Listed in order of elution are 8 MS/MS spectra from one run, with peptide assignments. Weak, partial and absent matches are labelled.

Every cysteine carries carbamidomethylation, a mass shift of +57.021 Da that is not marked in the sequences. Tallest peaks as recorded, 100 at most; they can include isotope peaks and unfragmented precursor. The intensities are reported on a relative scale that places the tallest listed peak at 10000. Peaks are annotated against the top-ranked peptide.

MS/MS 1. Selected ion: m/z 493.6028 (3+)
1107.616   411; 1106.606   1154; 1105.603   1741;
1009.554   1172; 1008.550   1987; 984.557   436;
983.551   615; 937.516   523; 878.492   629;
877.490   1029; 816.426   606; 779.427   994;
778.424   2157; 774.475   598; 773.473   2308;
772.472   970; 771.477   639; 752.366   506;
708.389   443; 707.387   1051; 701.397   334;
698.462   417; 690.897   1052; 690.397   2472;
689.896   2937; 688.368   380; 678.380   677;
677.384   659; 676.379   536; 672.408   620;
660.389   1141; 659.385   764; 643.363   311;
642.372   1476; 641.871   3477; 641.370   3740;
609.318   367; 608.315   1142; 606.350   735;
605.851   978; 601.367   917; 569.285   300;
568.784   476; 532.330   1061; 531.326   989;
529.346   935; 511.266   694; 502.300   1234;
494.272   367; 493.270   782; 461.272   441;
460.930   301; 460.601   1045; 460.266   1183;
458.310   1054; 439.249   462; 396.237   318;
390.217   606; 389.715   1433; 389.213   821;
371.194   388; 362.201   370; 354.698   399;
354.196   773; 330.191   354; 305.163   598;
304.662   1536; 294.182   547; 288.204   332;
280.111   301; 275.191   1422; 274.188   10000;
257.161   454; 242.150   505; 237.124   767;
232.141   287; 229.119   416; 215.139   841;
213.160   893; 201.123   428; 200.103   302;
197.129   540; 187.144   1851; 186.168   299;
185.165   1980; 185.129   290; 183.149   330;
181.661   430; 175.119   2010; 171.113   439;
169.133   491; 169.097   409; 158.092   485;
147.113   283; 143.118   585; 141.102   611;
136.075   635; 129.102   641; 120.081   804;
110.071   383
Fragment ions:
* 147.113 = y1+
* 362.201 = y4+
* 608.315 = y6+
* 304.662 = y6++
* 752.366 = y8+
* 215.139 = b2+
* 129.102 = y1-H2O+
* 688.368 = y8-CH4SO+
* 197.129 = b2-H2O+
* 187.144 = a2+
* 493.270 = precursor+++
* 305.163 = y6++ 13C
* 609.318 = y6+ 13C
Best match: TIVALDLGSM[+15.9949]VAGSK isolated at M+1, probability 30%

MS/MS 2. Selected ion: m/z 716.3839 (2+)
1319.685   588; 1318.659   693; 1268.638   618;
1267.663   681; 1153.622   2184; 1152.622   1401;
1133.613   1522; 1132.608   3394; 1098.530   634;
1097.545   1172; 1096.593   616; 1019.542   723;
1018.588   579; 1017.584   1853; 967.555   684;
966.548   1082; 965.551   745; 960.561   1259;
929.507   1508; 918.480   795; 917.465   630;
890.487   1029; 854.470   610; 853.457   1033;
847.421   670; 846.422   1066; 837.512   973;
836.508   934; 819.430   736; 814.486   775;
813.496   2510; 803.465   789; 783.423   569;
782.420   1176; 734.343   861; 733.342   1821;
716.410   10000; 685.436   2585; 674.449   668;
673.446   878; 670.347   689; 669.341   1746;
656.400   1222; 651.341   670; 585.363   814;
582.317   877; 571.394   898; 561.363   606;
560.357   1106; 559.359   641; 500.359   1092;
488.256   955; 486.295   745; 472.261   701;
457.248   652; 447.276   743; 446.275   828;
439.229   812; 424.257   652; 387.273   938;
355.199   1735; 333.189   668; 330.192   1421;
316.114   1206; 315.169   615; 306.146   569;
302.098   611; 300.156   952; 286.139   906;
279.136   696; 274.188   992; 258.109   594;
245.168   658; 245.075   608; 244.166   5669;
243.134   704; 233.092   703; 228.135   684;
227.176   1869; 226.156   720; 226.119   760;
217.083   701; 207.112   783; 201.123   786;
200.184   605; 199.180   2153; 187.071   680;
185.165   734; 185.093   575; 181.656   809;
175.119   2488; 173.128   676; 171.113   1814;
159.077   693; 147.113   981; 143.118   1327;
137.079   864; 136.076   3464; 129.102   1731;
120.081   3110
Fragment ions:
* 175.119 = y1+
* 274.188 = y2+
* 387.273 = y3+
* 500.359 = y4+
* 571.394 = y5+
* 685.436 = y6+
* 813.496 = y7+
* 960.561 = y8+
* 1017.584 = y9+
* 1132.608 = y10+
* 1318.659 = y12+
* 171.113 = b2+
* 300.156 = b3+
* 143.118 = a2+
* 302.098 = int. GED
* 120.081 = imm F
* 1018.588 = y9+ 13C
* 1133.613 = y10+ 13C
Best match: LGEDGFQNALIVR, probability 75%

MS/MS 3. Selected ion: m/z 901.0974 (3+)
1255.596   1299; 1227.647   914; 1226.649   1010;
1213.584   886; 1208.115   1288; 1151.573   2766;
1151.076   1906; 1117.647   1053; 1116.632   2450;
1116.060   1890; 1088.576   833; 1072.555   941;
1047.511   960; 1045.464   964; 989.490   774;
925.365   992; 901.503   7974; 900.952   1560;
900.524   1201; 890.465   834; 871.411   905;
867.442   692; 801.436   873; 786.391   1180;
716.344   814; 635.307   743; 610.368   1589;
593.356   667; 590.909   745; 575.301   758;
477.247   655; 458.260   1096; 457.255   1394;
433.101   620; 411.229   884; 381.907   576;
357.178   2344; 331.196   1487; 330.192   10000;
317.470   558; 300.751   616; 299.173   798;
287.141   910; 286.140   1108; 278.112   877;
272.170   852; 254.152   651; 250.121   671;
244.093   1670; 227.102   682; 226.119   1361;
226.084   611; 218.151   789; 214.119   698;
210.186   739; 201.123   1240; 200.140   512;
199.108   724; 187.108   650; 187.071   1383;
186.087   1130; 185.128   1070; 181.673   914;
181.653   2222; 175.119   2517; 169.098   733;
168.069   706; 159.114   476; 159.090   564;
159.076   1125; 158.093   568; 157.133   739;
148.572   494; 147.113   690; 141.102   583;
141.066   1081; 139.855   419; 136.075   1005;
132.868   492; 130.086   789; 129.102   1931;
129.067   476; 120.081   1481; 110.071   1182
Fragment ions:
* 147.113 = y1+
* 218.151 = y2+
* 575.301 = y5+
* 1045.464 = y8+
* 1255.596 = y10+
* 871.411 = y15++
* 244.093 = b2+
* 357.178 = b3+
* 1047.511 = b10+
* 129.102 = y1-H2O+
* 130.086 = y1-NH3+
* 200.140 = y2-H2O+
* 201.123 = y2-NH3+
* 226.084 = b2-H2O+
* 786.391 = b7-H2O+
* 286.140 = int. GDL
* 110.071 = imm H
* 136.075 = imm Y
* 159.090 = imm W
Best match: QDLVNYAGVSGDLNPIHW[+31.9898]DDEIAK, probability 40%

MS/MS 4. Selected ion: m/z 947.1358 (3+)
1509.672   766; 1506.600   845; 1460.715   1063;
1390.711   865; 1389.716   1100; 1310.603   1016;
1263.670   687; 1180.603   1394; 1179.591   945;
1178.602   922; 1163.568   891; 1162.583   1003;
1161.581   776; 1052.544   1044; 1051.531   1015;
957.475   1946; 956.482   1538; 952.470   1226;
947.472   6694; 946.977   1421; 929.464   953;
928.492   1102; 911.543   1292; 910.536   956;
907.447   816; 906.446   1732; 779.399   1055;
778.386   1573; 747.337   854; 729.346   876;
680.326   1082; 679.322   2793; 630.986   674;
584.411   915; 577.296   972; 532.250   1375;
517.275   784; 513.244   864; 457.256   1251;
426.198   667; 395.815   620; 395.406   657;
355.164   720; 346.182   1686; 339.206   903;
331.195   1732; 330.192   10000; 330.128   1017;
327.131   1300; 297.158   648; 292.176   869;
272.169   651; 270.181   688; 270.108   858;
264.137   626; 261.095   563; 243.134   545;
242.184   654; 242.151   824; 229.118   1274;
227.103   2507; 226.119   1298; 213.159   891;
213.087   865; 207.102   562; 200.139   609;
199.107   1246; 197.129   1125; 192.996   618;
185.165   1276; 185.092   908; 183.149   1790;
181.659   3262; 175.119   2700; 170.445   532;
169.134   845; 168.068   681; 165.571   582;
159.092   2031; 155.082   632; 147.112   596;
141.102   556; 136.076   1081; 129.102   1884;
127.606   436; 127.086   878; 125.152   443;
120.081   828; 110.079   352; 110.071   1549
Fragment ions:
* 175.119 = y1+
* 346.182 = y4+
* 532.250 = y6+
* 679.322 = y7+
* 778.386 = y8+
* 906.446 = y9+
* 213.159 = b2+
* 270.181 = b3+
* 929.464 = b9+
* 185.165 = a2+
* 242.184 = a3+
* 120.081 = imm F
* 680.326 = y7+ 13C
* 907.447 = y9+ 13C
Best match: IVGVVENMSGLTLPDGTTM[+15.9949]QVFGEGGGR isolated at M+2, probability 65%; alternatively IVGVVENM[+15.9949]SGLTLPDGTTMQVFGEGGGR isolated at M+2, probability 20%
The site of the modification is ambiguous.

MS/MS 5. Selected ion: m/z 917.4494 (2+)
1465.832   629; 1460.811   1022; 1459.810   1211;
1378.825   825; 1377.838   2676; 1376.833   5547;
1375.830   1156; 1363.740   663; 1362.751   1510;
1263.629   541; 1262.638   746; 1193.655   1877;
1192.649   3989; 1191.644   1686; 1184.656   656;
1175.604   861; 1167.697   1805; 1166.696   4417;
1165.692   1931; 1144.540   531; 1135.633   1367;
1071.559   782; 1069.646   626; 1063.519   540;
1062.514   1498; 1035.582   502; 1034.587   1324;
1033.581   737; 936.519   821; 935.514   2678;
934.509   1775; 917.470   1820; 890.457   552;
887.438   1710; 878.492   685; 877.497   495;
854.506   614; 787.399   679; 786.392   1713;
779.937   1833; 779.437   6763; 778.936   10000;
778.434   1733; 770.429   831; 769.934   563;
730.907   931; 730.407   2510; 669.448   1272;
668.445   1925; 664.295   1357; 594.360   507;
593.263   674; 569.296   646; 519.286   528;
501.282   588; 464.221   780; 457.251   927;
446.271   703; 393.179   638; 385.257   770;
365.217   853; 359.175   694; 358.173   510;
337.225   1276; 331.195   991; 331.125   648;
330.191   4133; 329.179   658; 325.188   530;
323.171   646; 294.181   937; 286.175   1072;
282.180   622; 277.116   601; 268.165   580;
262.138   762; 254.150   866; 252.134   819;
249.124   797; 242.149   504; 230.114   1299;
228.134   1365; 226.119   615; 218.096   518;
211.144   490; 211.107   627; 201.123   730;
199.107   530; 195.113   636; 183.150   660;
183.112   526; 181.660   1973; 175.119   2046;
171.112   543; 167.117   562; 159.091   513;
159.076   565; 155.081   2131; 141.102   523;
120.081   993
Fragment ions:
* 262.138 = y2+
* 393.179 = y3+
* 464.221 = y4+
* 593.263 = y5+
* 664.295 = y6+
* 890.457 = y8+
* 1062.514 = y10+
* 1175.604 = y11+
* 1262.638 = y12+
* 201.123 = b2+
* 329.179 = b4+
* 183.112 = b2-H2O+
* 254.150 = b3-H2O+
* 1063.519 = y10+ 13C
Best match: ISAGDQSIGDLIAEAMDK, probability 90%
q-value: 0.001

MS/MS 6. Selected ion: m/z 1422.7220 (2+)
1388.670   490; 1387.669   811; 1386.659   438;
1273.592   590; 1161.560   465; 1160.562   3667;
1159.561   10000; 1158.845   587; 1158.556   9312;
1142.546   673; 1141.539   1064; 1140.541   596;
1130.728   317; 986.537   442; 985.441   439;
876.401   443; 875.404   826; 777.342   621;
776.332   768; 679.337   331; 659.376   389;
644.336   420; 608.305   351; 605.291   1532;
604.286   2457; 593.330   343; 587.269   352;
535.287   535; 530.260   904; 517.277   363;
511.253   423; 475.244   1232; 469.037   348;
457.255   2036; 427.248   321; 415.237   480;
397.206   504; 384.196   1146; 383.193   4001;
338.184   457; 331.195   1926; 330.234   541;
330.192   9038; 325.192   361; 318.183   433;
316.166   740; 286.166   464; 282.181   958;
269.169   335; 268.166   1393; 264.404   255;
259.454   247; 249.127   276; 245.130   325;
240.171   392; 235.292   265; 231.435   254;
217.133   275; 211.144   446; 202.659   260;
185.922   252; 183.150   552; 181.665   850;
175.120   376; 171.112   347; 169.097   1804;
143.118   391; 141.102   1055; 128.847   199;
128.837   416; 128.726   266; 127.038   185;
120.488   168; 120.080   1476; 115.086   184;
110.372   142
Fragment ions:
* 175.120 = y1+
* 338.184 = y2+
* 475.244 = y3+
* 604.286 = y4+
* 776.332 = y6+
* 875.404 = y7+
* 1158.556 = y10+
* 1273.592 = y11+
* 1386.659 = y12+
* 171.112 = b2+
* 318.183 = b3+
* 415.237 = b4+
* 1140.541 = y10-H2O+
* 1141.539 = y10-NH3+
* 143.118 = a2+
* 268.166 = int. PAV
* 282.181 = int. PLA
* 316.166 = int. FPA
* 383.193 = int. PAVD
* 593.330 = int. PAVDPL
* 120.080 = imm F
* 269.169 = int. PAV 13C
* 384.196 = int. PAVD 13C
* 605.291 = y4+ 13C
* 777.342 = y6+ 13C
* 876.401 = y7+ 13C
* 1142.546 = y10-NH3+ 13C
* 1159.561 = y10+ 13C
* 1160.562 = y10+ 13C2
* 1161.560 = y10+ 13C3
* 1387.669 = y12+ 13C
* 1388.670 = y12+ 13C2
Best match: GIFPAVDPLASSSTILDPSVVGDEHYR isolated at M+2, probability 90%
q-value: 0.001

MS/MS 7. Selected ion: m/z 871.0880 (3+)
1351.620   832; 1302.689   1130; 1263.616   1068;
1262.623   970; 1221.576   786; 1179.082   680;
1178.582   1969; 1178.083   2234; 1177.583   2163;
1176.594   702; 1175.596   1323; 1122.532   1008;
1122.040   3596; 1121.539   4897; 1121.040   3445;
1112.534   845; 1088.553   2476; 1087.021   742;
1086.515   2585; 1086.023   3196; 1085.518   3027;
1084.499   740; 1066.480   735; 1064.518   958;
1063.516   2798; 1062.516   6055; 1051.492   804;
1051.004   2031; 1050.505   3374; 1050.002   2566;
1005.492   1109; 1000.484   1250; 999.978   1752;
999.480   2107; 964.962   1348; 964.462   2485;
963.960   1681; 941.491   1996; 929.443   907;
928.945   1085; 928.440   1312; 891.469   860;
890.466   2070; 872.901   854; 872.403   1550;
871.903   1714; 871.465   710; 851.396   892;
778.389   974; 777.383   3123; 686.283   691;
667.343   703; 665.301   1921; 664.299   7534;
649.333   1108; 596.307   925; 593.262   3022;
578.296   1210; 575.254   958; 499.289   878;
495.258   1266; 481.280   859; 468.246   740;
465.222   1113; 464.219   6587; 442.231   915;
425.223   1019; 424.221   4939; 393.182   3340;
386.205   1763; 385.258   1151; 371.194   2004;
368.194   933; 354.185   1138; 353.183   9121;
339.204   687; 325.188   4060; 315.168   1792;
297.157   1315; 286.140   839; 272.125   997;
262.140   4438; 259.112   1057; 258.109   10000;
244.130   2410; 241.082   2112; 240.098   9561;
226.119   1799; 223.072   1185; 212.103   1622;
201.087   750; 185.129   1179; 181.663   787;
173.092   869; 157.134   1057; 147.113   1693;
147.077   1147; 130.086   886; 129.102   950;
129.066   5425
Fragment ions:
* 147.113 = y1+
* 262.140 = y2+
* 393.182 = y3+
* 464.219 = y4+
* 593.262 = y5+
* 664.299 = y6+
* 777.383 = y7+
* 890.466 = y8+
* 1005.492 = y9+
* 1062.516 = y10+
* 1175.596 = y11+
* 1262.623 = y12+
* 928.440 = y18++
* 963.960 = y19++
* 999.480 = y20++
* 1050.002 = y21++
* 1085.518 = y22++
* 1121.040 = y23++
* 1177.583 = y24++
* 258.109 = b2+
* 371.194 = b3+
* 442.231 = b4+
* 1221.576 = b13+
* 129.102 = y1-H2O+
* 130.086 = y1-NH3+
* 244.130 = y2-H2O+
* 575.254 = y5-H2O+
* 1112.534 = y23-NH3++
* 240.098 = b2-H2O+
* 241.082 = b2-NH3+
* 353.183 = b3-H2O+
* 424.221 = b4-H2O+
* 495.258 = b5-H2O+
* 596.307 = b6-H2O+
* 667.343 = b7-H2O+
* 129.066 = int. AG
* 157.134 = int. IA-CO
* 173.092 = int. AT
* 185.129 = int. IA
* 201.087 = int. AE
* 272.125 = int. AEA
* 286.140 = int. IGD
* 315.168 = int. AATA
* 386.205 = int. QSIG
* 259.112 = b2+ 13C
* 354.185 = b3-H2O+ 13C
* 425.223 = b4-H2O+ 13C
* 465.222 = y4+ 13C
* 665.301 = y6+ 13C
* 778.389 = y7+ 13C
* 891.469 = y8+ 13C
* 928.945 = y18++ 13C
* 929.443 = y18++ 13C2
* 964.462 = y19++ 13C
* 964.962 = y19++ 13C2
* 999.978 = y20++ 13C
* 1000.484 = y20++ 13C2
* 1050.505 = y21++ 13C
* 1051.004 = y21++ 13C2
* 1063.516 = y10+ 13C
* 1064.518 = y10+ 13C2
* 1086.023 = y22++ 13C
* 1121.539 = y23++ 13C
* 1122.040 = y23++ 13C2
* 1122.532 = y23++ 13C3
* 1176.594 = y11+ 13C
* 1178.083 = y24++ 13C
* 1178.582 = y24++ 13C2
* 1179.082 = y24++ 13C3
* 1263.616 = y12+ 13C
Best match: EQIAATAAISAGDQSIGDLIAEAMDK, carrying a sodium ion in place of a proton (+21.982 Da) at an undetermined site, probability 90%

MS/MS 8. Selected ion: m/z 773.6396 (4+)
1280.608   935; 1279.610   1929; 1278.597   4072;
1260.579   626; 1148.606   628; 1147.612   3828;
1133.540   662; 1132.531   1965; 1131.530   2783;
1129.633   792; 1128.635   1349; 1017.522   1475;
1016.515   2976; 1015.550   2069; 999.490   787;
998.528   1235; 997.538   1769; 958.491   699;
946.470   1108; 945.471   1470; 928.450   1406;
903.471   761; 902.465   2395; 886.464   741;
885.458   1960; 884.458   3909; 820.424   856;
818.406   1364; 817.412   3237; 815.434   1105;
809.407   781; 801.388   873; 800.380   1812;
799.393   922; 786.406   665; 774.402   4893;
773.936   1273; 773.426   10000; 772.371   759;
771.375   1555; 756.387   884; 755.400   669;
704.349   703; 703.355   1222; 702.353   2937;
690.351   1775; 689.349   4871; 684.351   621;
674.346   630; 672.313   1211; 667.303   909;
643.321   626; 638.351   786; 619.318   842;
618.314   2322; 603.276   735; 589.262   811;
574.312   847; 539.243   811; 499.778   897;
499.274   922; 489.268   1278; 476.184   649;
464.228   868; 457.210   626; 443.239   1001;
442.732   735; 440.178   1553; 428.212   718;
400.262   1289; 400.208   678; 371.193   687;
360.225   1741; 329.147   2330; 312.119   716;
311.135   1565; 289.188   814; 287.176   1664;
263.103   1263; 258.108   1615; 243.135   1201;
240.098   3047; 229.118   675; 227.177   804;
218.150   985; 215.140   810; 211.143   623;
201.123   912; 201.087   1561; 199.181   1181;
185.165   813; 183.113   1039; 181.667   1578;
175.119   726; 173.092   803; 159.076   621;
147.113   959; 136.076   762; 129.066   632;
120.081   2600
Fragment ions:
* 147.113 = y1+
* 218.150 = y2+
* 289.188 = y3+
* 360.225 = y4+
* 489.268 = y5+
* 618.314 = y6+
* 689.349 = y7+
* 817.412 = y8+
* 945.471 = y9+
* 1016.515 = y10+
* 1131.530 = y11+
* 1278.597 = y12+
* 227.177 = b2+
* 603.276 = b6+
* 702.353 = b7+
* 815.434 = b8+
* 902.465 = b9+
* 1015.550 = b10+
* 1128.635 = b11+
* 201.123 = y2-NH3+
* 799.393 = y8-H2O+
* 800.380 = y8-NH3+
* 400.208 = y8-H2O++
* 928.450 = y9-NH3+
* 464.228 = y9-H2O++
* 1260.579 = y12-H2O+
* 638.351 = b7-CH4SO+
* 884.458 = b9-H2O+
* 997.538 = b10-H2O+
* 199.181 = a2+
* 173.092 = int. AE-CO
* 201.087 = int. AE
* 215.140 = int. IE-CO
* 240.098 = int. EQ-H2O
* 243.135 = int. IE
* 258.108 = int. EQ
* 263.103 = int. FD
* 311.135 = int. EQA-H2O
* 329.147 = int. EQA
* 371.193 = int. IEQ
* 428.212 = int. AEQV
* 120.081 = imm F
* 619.318 = y6+ 13C
* 690.351 = y7+ 13C
* 703.355 = b7+ 13C
* 801.388 = y8-NH3+ 13C
* 885.458 = b9-H2O+ 13C
* 886.464 = b9-H2O+ 13C2
* 903.471 = b9+ 13C
* 946.470 = y9+ 13C
* 1017.522 = y10+ 13C
* 1129.633 = b11+ 13C
* 1132.531 = y11+ 13C
* 1133.540 = y11+ 13C2
* 1279.610 = y12+ 13C
* 1280.608 = y12+ 13C2
Best match: ILGM[+15.9949]GDVLSLIEQAEQVFDAQQAEEAAAK isolated at M+1, probability 99%
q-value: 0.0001

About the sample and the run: The sample was prepared from Mycobacterium tuberculosis H37Rv. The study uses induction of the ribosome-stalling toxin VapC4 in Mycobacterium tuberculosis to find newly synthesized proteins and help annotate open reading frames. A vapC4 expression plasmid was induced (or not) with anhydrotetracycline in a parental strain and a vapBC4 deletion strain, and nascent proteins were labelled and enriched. Digest: trypsin. MS used: Orbitrap Eclipse.